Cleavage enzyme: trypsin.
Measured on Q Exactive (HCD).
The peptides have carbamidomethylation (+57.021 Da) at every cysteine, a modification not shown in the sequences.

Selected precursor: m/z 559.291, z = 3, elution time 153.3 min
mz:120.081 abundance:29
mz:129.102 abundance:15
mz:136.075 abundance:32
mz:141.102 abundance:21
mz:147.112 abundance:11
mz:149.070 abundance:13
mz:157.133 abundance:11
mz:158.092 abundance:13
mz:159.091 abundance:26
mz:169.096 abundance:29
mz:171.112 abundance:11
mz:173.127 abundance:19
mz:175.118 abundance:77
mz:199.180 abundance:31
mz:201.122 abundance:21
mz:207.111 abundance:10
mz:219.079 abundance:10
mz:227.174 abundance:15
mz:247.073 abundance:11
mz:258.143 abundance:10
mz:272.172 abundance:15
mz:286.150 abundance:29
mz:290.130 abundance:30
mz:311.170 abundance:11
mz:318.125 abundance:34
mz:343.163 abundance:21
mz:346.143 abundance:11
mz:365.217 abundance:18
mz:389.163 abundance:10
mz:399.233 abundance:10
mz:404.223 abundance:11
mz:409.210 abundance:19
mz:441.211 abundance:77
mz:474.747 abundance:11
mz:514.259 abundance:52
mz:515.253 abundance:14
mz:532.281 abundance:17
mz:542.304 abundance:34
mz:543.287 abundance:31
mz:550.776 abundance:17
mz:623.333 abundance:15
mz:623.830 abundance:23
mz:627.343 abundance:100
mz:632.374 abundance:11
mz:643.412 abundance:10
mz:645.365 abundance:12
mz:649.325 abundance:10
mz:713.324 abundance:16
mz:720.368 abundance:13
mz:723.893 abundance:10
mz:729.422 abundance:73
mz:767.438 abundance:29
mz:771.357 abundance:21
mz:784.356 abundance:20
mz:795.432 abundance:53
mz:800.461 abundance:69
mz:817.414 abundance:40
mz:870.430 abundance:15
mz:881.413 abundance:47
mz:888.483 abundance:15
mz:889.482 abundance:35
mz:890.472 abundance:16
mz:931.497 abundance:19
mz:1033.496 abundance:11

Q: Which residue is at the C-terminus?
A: Arginine [R].

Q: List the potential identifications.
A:
1. RLEDLPAPAM[Oxidation]DYLR, probability 90%

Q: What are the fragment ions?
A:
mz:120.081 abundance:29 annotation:unknown
mz:129.102 abundance:15 annotation:unknown
mz:136.075 abundance:32 annotation:imm Y
mz:141.102 abundance:21 annotation:unknown
mz:147.112 abundance:11 annotation:unknown
mz:149.070 abundance:13 annotation:unknown
mz:157.133 abundance:11 annotation:unknown
mz:158.092 abundance:13 annotation:y1-17
mz:159.091 abundance:26 annotation:unknown
mz:169.096 abundance:29 annotation:unknown
mz:171.112 abundance:11 annotation:unknown
mz:173.127 abundance:19 annotation:unknown
mz:175.118 abundance:77 annotation:y1
mz:199.180 abundance:31 annotation:unknown
mz:201.122 abundance:21 annotation:unknown
mz:207.111 abundance:10 annotation:unknown
mz:219.079 abundance:10 annotation:unknown
mz:227.174 abundance:15 annotation:unknown
mz:247.073 abundance:11 annotation:unknown
mz:258.143 abundance:10 annotation:unknown
mz:272.172 abundance:15 annotation:unknown
mz:286.150 abundance:29 annotation:unknown
mz:290.130 abundance:30 annotation:unknown
mz:311.170 abundance:11 annotation:unknown
mz:318.125 abundance:34 annotation:unknown
mz:343.163 abundance:21 annotation:unknown
mz:346.143 abundance:11 annotation:unknown
mz:365.217 abundance:18 annotation:unknown
mz:389.163 abundance:10 annotation:unknown
mz:399.233 abundance:10 annotation:b3
mz:404.223 abundance:11 annotation:unknown
mz:409.210 abundance:19 annotation:y7-64(2+)
mz:441.211 abundance:77 annotation:y7(2+)
mz:474.747 abundance:11 annotation:unknown
mz:514.259 abundance:52 annotation:b4
mz:515.253 abundance:14 annotation:unknown
mz:532.281 abundance:17 annotation:unknown
mz:542.304 abundance:34 annotation:unknown
mz:543.287 abundance:31 annotation:unknown
mz:550.776 abundance:17 annotation:unknown
mz:623.333 abundance:15 annotation:unknown
mz:623.830 abundance:23 annotation:unknown
mz:627.343 abundance:100 annotation:b5
mz:632.374 abundance:11 annotation:unknown
mz:643.412 abundance:10 annotation:unknown
mz:645.365 abundance:12 annotation:unknown
mz:649.325 abundance:10 annotation:y5-64
mz:713.324 abundance:16 annotation:y5
mz:720.368 abundance:13 annotation:y6-64
mz:723.893 abundance:10 annotation:unknown
mz:729.422 abundance:73 annotation:unknown
mz:767.438 abundance:29 annotation:a7
mz:771.357 abundance:21 annotation:unknown
mz:784.356 abundance:20 annotation:y6
mz:795.432 abundance:53 annotation:b7
mz:800.461 abundance:69 annotation:unknown
mz:817.414 abundance:40 annotation:y7-64
mz:870.430 abundance:15 annotation:unknown
mz:881.413 abundance:47 annotation:y7
mz:888.483 abundance:15 annotation:unknown
mz:889.482 abundance:35 annotation:unknown
mz:890.472 abundance:16 annotation:unknown
mz:931.497 abundance:19 annotation:unknown
mz:1033.496 abundance:11 annotation:unknown

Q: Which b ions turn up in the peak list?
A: b3, b4, b5 and b7.

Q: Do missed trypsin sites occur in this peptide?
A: Missed cleavages: 1; C-terminal to R1.